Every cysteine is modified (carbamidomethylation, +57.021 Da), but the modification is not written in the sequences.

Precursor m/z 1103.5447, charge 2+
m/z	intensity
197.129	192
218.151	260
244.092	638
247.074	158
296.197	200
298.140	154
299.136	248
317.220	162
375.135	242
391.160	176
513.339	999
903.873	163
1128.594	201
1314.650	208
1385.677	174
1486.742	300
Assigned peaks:
int(PV)	197.129
y2	218.151
b3	244.092
int(DM)	247.074
int(PVV)	296.197
y3	317.220
b4	375.135
y5	513.339
y14	1128.594
y16	1314.650
y17	1385.677
y18	1486.742
Assignment: GADMVFVTAGEGGGTGTGGAPVVAK
Est. probability: 0.90
Calculated mass: 2205.0736 Da
Precursor error: +0.6 ppm
Explained intensity: 83%
Source protein: Cell division protein FtsZ (ftsZ, A0A2T7WW93)
Position in protein: 92-116
Measured neutral mass: 2205.075 Da

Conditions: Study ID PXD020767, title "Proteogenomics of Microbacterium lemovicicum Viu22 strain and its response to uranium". Sample from Microbacterium sp. LEw-1055. Proteins separated by SDS-PAGE, bands sliced and digested with trypsin; peptides analysed by nanoLC-MS/MS on a Q Exactive HF with a 180-min gradient. Sample conditions: strain: Viu22. Cleaved with trypsin. Instrument: Q Exactive HF.